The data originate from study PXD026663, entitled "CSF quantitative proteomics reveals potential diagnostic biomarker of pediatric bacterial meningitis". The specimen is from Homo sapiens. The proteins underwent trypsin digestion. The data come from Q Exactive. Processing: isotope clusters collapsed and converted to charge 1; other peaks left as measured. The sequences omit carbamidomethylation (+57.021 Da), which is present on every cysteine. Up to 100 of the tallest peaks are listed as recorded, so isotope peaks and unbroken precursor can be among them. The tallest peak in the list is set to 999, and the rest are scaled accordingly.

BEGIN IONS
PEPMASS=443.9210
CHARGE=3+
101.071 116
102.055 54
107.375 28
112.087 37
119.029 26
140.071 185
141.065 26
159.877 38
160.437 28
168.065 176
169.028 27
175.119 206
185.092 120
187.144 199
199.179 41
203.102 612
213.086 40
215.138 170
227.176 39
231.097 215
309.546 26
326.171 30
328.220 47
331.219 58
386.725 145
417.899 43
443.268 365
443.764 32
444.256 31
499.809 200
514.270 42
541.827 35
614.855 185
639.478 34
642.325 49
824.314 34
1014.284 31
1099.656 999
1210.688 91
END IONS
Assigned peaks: y(1) (175.119) | y(2) (331.219) | y(6)(2+) (386.725) | y(8)(2+) (499.809) | y(9) (1099.656) | y(10)(2+) (614.855) | b(2) (231.097) | y(4)-NH3 (514.270) | y(5)-NH3 (642.325) | y(10)-H2O (1210.688) | b(2)-H2O (213.086) | a(2) (203.102) | int. TL-CO (187.144) | int. LL-CO (199.179) | int. TL (215.138) | int. LL (227.176) | immonium Q (101.071) | immonium E (102.055) | immonium R-NH3 (112.087)
ID: TETLLLQAERR, 99%
PTMs: none | Chemical formula: C56H100N18O19 | Theoretical neutral mass: 1328.7412 Da | Error: -0.0 ppm | Source protein: NELL2-interacting cell ontogeny regulator 1 (NICOL1, Q5BLP8) | Residues: 75-85 | Species: Homo sapiens | Neutral mass: 1328.741 Da